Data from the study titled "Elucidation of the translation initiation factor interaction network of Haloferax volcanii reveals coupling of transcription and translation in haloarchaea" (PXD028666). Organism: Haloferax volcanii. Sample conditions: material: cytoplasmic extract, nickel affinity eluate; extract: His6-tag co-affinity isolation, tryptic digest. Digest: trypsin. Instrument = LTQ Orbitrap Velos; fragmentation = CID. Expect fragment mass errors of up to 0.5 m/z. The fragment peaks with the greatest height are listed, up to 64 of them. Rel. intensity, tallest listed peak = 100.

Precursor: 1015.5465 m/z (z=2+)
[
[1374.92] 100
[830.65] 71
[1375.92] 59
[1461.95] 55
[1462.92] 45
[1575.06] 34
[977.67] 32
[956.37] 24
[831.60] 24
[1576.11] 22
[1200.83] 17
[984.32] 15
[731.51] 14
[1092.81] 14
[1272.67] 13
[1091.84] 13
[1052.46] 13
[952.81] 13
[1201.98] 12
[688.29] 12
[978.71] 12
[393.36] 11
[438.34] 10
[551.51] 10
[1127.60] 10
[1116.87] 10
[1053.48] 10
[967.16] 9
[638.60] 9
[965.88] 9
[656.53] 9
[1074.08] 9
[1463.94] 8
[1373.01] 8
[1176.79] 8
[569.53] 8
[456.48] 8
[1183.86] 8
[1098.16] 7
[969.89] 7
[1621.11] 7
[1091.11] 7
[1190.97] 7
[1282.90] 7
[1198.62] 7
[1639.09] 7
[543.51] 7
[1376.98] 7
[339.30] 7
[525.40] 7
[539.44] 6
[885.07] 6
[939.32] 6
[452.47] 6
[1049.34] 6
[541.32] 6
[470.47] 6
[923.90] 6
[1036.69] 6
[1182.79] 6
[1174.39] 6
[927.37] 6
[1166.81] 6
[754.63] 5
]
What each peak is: y11 = 1374.92, y7 = 830.65, y11 iso1 = 1375.92, y12 = 1461.95, y12 iso1 = 1462.92, y13 = 1575.06, y8 = 977.67, y7 iso1 = 831.60, y13 iso1 = 1576.11, b11 = 1200.83, y12^2 = 731.51, y9 = 1091.84, b11 iso1 = 1201.98, y11^2 = 688.29, y8 iso1 = 978.71, y3 = 393.36, b5-H2O = 438.34, b6-H2O = 551.51, b7-H2O = 638.60, b7 = 656.53, b6 = 569.53, b5 = 456.48, b11-NH3 = 1183.86, b15-NH3 = 1621.11, b4-H2O = 339.30, b10-NH3 = 1036.69, b11-H2O = 1182.79
Peptide call: GVVTVISPWNFPLNLSMR
Assignment confidence: 90%
Lower-ranked matches: none close
Molecular formula: C94H148N24O24S
Calculated monoisotopic mass: 2029.0819 Da
Share of listed intensity explained: 66%
Backbone bonds with an ion: 7 of 17
Order not shown by the fragments: G1-V5, P8-W9, P12-L15, S16-R18